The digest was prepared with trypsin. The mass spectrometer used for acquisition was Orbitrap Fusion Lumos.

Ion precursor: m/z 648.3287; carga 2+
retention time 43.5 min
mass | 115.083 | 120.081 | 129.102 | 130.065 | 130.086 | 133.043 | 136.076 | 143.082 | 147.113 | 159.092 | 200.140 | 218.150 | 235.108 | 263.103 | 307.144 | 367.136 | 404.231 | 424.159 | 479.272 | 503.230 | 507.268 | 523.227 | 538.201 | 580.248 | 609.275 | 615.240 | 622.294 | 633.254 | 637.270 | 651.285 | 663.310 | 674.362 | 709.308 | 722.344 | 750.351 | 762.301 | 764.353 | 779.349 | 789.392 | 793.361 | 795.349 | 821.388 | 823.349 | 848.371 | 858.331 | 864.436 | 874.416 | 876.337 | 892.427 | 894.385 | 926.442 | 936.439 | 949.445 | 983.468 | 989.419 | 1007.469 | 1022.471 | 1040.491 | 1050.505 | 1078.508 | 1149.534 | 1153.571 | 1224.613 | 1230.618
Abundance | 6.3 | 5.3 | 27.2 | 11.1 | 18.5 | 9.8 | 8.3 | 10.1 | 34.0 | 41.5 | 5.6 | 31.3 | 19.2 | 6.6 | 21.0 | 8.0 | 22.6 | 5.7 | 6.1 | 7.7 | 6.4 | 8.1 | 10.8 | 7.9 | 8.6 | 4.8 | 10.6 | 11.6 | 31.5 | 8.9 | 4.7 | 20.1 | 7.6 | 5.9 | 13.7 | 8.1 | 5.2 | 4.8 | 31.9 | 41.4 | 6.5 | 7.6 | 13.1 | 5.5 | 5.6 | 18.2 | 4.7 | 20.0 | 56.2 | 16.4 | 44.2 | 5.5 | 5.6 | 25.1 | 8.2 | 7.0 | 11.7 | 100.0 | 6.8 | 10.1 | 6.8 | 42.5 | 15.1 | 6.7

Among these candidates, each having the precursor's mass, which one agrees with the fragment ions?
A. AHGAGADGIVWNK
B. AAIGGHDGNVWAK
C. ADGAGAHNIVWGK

Option: B; peptide: AAIGGHDGNVWAK.

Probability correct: 99%
Assigned peaks: 1040.491: y10 | 892.427: b10 | 926.442: y8 | 1153.571: y11 | 159.092: immonium W | 793.361: b9 | 147.113: y1 | 789.392: y7 | 218.150: y2 | 129.102: y1-H2O | 983.468: y9 | 404.231: y3 | 674.362: y6 | 130.086: y1-NH3 | 864.436: a10 | 1224.613: y12 | 1022.471: y10-H2O | 622.294: b7 | 143.082: b2 | 1078.508: b11 | 367.136: internal-GGHD | 1050.505: a11 | 1149.534: b12 | 507.268: b6 | 479.272: a6 | 424.159: internal-HDGN | 200.140: y2-H2O | 874.416: b10-H2O